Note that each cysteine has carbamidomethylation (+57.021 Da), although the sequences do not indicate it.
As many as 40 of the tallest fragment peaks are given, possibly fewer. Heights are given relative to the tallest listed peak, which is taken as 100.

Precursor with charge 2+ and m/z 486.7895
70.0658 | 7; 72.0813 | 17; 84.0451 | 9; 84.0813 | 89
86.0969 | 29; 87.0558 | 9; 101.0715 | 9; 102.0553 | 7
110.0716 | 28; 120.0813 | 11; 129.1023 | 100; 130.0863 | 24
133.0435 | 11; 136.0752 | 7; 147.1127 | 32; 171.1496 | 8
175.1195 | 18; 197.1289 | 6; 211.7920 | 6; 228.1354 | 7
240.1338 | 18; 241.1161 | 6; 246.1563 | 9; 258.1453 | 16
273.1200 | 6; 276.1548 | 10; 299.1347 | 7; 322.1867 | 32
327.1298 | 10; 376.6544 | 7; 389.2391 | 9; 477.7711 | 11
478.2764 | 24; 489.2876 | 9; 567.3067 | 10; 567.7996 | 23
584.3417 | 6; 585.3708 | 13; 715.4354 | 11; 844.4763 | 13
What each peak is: 147.1127 [y1], 276.1548 [y2], 389.2391 [y3], 715.4354 [y6], 844.4763 [y7], 258.1453 [b2], 584.3417 [b5], 129.1023 [y1-H2O], 130.0863 [y1-NH3], 240.1338 [b2-H2O], 241.1161 [b2-NH3], 478.2764 [precursor-NH3^2], 72.0813 [imm V], 84.0451 [imm E-H2O], 84.0813 [imm K-NH3], 86.0969 [imm L/I], 101.0715 [imm Q], 102.0553 [imm E]
Proposed peptide: KEVQVIEK, probability 99%
Mods: none; Chemical formula: C43H77N11O14; Mass error: -0.7 ppm; Share of listed intensity explained: 63%; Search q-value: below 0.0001

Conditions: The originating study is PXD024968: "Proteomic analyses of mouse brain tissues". Sample: Mus musculus. Enzyme used for proteolysis: trypsin. The fragmentation method was HCD, and the measurements were made on Q Exactive HF.